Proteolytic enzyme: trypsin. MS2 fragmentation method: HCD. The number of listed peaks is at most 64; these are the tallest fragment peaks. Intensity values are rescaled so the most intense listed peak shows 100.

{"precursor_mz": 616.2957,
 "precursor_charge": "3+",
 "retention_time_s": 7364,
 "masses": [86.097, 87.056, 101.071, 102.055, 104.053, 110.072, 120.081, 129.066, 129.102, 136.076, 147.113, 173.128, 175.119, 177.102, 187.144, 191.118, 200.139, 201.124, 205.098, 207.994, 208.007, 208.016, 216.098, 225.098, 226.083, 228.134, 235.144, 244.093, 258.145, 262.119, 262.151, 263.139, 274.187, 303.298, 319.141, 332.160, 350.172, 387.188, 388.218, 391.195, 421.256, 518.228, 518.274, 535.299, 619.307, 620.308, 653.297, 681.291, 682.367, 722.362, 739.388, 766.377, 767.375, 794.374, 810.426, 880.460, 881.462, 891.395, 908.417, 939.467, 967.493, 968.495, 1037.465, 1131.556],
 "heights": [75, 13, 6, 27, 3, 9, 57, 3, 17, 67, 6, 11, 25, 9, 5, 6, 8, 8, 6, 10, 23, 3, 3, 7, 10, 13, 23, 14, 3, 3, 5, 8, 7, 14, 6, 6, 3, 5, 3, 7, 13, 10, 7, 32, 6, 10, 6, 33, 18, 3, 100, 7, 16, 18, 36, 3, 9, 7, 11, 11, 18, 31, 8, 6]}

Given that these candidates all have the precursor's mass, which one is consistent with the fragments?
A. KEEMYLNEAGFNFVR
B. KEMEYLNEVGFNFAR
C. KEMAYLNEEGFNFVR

Option: A; peptide: KEEMYLNEAGFNFVR. In terms of matched b and y ions, the counts are 15 for A, 9 for B and 7 for C.

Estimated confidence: 99%
Peak annotations:
m/z 175.119: y1
m/z 274.187: y2
m/z 421.256: y3
m/z 535.299: y4
m/z 682.367: y5
m/z 739.388: y6
m/z 810.426: y7
m/z 939.467: y8
m/z 258.145: b2
m/z 387.188: b3
m/z 518.228: b4
m/z 681.291: b5
m/z 794.374: b6
m/z 908.417: b7
m/z 1037.465: b8
m/z 518.274: y4-NH3
m/z 722.362: y6-NH3
m/z 891.395: b7-NH3
m/z 653.297: a5
m/z 101.071: internal-AG-CO
m/z 129.066: internal-AG
m/z 177.102: internal-GF-CO
m/z 200.139: internal-LN-CO
m/z 205.098: internal-GF
m/z 216.098: internal-NE-CO
m/z 226.083: internal-NE-H2O
m/z 228.134: internal-LN
m/z 244.093: internal-NE
m/z 262.119: internal-FN
m/z 319.141: internal-GFN
m/z 86.097: imm L/I
m/z 87.056: imm N
m/z 102.055: imm E
m/z 104.053: imm M
m/z 120.081: imm F
m/z 136.076: imm Y
Another precursor seems to contribute: VYSLFLDESR [z=2] - y2 262.151, b2 263.139, b3 350.172, y3 391.195, y5 619.307, y6 766.377